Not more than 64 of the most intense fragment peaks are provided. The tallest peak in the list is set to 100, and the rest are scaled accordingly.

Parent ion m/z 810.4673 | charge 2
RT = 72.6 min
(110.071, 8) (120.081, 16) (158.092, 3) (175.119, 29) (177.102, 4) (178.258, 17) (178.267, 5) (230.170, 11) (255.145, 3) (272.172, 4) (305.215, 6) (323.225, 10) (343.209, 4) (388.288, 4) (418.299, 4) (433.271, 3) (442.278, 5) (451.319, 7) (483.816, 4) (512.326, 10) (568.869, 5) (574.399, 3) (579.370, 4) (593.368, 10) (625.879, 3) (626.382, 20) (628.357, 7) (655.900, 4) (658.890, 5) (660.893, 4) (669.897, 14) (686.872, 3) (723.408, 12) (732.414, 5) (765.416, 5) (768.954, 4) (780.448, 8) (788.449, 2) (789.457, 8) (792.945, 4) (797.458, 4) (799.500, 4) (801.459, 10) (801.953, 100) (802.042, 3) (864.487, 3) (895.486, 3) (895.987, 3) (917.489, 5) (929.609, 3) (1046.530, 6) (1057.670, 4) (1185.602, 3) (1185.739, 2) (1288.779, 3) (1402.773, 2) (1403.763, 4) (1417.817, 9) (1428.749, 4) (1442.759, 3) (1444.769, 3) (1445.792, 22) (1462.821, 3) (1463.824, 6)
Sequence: (tmtpro)-IRELLQQMER [very high]
Formula: C63[13C]7H123N19[15N]2O20S
Calculated monoisotopic mass: 1618.9150 Da
Precursor mass error: +3.1 ppm
Explained intensity: 42%
Bonds covered: 8 of 9
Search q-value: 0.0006
From protein: Glutathione S-transferase LANCL1 (Lancl1, O89112)
Protein positions: 40-49
Protein's organism: Mus musculus
Stretches of unproven order: none
Labelled peaks:
m/z 158.09: y1-NH3
m/z 175.12: y1
m/z 305.22: tag ion
m/z 418.30: b1
m/z 574.40: b2
m/z 593.37: b7^2
m/z 658.89: b8^2
m/z 723.41: b9^2
m/z 799.50: b4-NH3
m/z 801.46: p-H2O^2
m/z 801.95: p-NH3^2
m/z 917.49: y7
m/z 929.61: b5
m/z 1046.53: y8
m/z 1057.67: b6
m/z 1185.60: y9-NH3
m/z 1185.74: b7

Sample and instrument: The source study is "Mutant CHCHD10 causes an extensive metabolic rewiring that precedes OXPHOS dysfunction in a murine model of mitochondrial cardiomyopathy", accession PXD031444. Derived from Mus musculus. The sample: material: heart. The protein sample was treated with trypsin for digestion. The measurements used Orbitrap Fusion Lumos as the mass spectrometer and HCD for fragmentation.